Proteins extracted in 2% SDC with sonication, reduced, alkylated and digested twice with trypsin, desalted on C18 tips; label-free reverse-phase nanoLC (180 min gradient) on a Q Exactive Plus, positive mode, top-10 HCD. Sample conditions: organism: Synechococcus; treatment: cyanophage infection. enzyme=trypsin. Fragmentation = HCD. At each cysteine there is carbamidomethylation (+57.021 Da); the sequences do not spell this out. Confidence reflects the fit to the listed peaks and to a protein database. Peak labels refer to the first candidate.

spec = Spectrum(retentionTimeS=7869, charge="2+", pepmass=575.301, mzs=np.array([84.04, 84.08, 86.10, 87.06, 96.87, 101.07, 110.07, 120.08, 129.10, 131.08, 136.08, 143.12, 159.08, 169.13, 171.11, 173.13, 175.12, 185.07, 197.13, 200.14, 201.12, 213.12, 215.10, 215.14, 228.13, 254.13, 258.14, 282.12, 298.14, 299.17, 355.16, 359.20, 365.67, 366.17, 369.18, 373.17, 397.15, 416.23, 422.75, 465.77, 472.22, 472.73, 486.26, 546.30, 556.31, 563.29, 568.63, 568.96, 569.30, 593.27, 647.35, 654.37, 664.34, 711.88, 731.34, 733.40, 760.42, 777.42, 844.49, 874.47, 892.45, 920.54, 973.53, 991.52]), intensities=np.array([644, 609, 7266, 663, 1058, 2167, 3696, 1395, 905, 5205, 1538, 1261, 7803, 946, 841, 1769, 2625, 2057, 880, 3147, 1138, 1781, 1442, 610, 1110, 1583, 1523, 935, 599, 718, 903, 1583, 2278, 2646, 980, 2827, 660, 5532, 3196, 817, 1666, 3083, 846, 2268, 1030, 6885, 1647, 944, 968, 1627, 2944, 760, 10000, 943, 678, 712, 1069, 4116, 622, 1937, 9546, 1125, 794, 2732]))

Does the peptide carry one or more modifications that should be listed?
No, none.

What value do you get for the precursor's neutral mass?
Neutral mass: 1148.587 Da; formula: (m/z − 1.00728) × 2.

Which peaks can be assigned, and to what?
ion	m/z
y1 +R	175.12
y3 +PS	359.20
y4 +G	416.23
y5 +F	563.29
y6 +T	664.34
y7 +L	777.42
y8 +D	892.45
y9 +V	991.52
b2 +SA	159.08
b3 +V	258.14
b4 +D	373.17
b5 +L	486.26
b4-H2O	355.16
b6-H2O	569.30
a2	131.08
int AV-CO	143.12
int AV	171.11
int LT-H2O	197.13
int VD	215.10
int LT	215.14
imm L/I	86.10
imm F	120.08

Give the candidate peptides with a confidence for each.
{"SAVDLTFGPSR": 0.99}